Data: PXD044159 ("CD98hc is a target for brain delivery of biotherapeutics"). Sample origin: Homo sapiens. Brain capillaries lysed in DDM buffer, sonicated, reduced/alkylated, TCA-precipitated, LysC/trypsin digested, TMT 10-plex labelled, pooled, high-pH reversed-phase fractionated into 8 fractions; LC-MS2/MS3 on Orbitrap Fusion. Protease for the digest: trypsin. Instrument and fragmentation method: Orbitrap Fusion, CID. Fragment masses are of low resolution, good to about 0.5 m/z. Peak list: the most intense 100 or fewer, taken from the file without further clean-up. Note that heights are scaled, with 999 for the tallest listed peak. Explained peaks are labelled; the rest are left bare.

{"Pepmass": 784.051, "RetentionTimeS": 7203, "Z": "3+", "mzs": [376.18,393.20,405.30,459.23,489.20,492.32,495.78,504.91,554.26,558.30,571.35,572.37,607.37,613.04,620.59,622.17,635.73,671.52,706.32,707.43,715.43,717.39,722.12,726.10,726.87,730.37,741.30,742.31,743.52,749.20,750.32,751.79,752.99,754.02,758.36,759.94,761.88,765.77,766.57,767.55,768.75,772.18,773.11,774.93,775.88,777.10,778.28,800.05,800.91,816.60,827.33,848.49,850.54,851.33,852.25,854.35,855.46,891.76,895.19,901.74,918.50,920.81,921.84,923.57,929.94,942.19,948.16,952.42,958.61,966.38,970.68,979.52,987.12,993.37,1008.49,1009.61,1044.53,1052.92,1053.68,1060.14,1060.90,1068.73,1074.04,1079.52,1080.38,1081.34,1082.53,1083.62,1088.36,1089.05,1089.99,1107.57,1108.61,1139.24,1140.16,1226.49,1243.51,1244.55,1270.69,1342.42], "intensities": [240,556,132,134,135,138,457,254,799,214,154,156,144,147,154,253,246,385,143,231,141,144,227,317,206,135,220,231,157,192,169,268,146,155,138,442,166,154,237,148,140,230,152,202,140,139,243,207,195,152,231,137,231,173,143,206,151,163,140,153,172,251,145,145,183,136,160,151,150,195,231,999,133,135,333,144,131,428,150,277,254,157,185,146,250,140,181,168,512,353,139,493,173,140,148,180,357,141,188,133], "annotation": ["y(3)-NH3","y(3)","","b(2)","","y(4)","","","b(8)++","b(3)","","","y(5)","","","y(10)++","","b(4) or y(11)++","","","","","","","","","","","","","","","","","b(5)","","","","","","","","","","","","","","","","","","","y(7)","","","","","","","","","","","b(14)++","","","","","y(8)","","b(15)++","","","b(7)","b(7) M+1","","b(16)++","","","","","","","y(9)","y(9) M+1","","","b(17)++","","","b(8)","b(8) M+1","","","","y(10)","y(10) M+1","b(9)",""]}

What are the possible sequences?
(tmt)-TQVLSSYVYNDEDDVFAR (near certain, 99%)

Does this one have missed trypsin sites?
No missed cleavages.

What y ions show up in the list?
y3, y4, y5, y7, y8, y9 and y10.